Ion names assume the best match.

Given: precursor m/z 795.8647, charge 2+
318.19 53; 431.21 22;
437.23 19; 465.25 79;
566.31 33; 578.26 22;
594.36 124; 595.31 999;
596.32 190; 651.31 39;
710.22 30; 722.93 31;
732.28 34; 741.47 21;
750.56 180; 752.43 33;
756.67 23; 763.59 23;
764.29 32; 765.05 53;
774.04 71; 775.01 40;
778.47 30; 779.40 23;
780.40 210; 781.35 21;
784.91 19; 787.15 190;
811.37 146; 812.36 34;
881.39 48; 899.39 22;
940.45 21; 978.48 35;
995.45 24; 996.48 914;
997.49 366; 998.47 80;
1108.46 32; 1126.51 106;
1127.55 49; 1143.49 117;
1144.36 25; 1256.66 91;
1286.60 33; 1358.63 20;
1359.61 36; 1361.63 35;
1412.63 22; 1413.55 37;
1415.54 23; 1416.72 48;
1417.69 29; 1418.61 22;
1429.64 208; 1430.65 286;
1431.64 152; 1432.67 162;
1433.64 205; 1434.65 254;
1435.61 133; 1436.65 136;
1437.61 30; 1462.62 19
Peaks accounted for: 595.31: y4, 996.48: b6, 997.49: y8, 780.40: b4, 596.32: y4 isotope, 787.15: precursor-H2O^2, 811.37: y6, 594.36: b2, 1143.49: b7, 1126.51: y9, 1256.66: b8, 998.47: y8 isotope, 465.25: b1, 318.19: y2-NH3, 1127.55: y9 isotope, 881.39: b5, 1416.72: b9, 651.31: b3, 978.48: b6-H2O, 812.36: y6 isotope, 752.43: a4, 566.31: a2, 1108.46: y9-H2O, 1417.69: b9 isotope, 1144.36: b7 isotope, 431.21: y3-NH3, 578.26: y4-NH3, 940.45: y7, 781.35: b4 isotope, 437.23: a1
Call: (tmtpro)-C(cam)EGETDFIC(cam)R, probability 99%
Modifications: a TMTpro tag on the N-terminus, carbamidomethylation on C1 and carbamidomethylation on C9 | Molecular formula: C59[13C]7H104N16[15N]2O23S2 | Monoisotopic mass: 1589.7139 Da | Backbone bonds with an ion: 9 of 9 | Residues whose order the peaks leave open: none

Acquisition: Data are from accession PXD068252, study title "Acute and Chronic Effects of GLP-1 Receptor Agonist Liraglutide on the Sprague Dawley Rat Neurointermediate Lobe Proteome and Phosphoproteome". In terms of species, the sample is from Rattus norvegicus. Sample details: material: neurointermediate lobe of pituitary; strain: Sprague Dawley; fraction: 10. Proteolysis was carried out with trypsin. Peptides were fragmented with CID and the spectra were recorded on Orbitrap Fusion Lumos. Expect fragment mass errors of up to 0.5 m/z.